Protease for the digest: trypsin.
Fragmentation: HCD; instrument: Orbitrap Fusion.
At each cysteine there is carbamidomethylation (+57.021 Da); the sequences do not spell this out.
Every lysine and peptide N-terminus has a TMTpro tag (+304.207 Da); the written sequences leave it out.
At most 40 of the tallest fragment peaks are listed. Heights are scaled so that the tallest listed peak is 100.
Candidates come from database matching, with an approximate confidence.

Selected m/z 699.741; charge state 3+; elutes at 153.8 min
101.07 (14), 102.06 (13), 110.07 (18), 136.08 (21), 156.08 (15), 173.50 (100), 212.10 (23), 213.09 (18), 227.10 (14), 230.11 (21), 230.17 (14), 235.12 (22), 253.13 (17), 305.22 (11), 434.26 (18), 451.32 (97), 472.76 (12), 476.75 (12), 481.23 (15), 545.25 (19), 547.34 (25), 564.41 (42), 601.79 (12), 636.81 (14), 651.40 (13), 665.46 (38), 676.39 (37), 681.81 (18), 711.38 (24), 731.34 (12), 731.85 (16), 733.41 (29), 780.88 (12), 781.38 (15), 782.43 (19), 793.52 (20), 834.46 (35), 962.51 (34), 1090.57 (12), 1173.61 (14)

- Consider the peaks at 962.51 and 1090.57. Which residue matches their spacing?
  With a residue mass of 128.06, glutamine (Q) matches the gap of 128.06.

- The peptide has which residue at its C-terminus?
  Lysine, written K.

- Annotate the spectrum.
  [(451.32, "y1"), (564.41, "y2"), (665.46, "y3"), (793.52, "y4"), (434.26, "b1"), (547.34, "b2"), (676.39, "b3"), (733.41, "b4"), (834.46, "b5"), (962.51, "b6"), (1090.57, "b7"), (1173.61, "b8-18"), (212.10, "internal TQ-18"), (230.11, "internal TQ"), (101.07, "imm(Q)"), (102.06, "imm(E)"), (305.22, "whole tag")]

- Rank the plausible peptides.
  ELEGTQQTLQTIK [0.99]

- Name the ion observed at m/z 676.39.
  Identity of m/z 676.39: b3 - the first 3 residues (ELE), charge 1+.

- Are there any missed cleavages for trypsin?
  It has none.